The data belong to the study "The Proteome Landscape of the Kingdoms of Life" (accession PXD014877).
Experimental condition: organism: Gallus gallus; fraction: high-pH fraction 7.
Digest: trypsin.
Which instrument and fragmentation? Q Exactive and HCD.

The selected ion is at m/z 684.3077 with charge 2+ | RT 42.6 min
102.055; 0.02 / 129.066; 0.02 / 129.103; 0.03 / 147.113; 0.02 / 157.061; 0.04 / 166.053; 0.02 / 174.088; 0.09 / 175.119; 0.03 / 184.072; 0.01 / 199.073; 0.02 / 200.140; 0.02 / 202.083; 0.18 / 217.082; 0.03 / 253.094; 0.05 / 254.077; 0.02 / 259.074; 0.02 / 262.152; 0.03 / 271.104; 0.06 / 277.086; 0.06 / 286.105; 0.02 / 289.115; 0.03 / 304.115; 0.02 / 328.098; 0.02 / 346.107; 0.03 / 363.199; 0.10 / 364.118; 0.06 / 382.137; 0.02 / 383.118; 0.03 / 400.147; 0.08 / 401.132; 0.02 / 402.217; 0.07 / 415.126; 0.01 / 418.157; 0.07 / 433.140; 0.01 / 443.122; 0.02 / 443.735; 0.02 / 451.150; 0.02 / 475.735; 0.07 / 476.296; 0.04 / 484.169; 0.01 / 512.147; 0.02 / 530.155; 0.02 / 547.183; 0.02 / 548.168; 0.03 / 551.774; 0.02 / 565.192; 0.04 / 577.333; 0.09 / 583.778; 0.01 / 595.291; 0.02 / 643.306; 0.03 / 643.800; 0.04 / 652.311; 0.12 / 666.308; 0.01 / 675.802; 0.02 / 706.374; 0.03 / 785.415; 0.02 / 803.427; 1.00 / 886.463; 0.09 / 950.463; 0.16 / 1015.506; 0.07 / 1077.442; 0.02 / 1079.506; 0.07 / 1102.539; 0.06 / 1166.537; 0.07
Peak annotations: y7 = 803.427, b2 = 202.083, y8 = 950.463, precursor-CH4SO²⁺ = 652.311, y3 = 363.199, y8-CH4SO = 886.463, y5 = 577.333, a2 = 174.088, b4-H2O = 400.147, y8²⁺ = 475.735, y9 = 1079.506, b4 = 418.157, y10 = 1166.537, y9-CH4SO = 1015.506, y7²⁺ = 402.217, b3-H2O = 271.104, y10-CH4SO = 1102.539, internal EM(ox) = 277.086, internal SEM(ox) = 364.118, b5 = 565.192, internal SE = 217.082, y6 = 706.374, y2 = 262.152, y1 = 175.119, internal SEM(ox)-H2O = 346.107, b5-NH3 = 548.168, b3 = 289.115, y7-H2O = 785.415, y10-CH4SO²⁺ = 551.774, b4-NH3 = 401.132, b5-H2O = 547.183, internal EM(ox)-H2O = 259.074, internal SSEM(ox) = 451.150, internal SSE-H2O = 286.105, imm(E) = 102.055, y8-CH4SO²⁺ = 443.735, internal SSE = 304.115, precursor-NH3²⁺ = 675.802, internal SE-H2O = 199.073, b2-H2O = 184.072, y10²⁺ = 583.778
Potential peptides:
1) NSSEM(ox)PETITSR, probability 0.99
Mass error: -1.9 ppm | Cleavages seen: 9 of 11 | From protein: Histocompatibility minor 13 (HM13, A0A8V0YPC3) | Species: Gallus gallus | Measured neutral mass: 1366.601 Da | Order taken from the database: N1-S2, T8-I9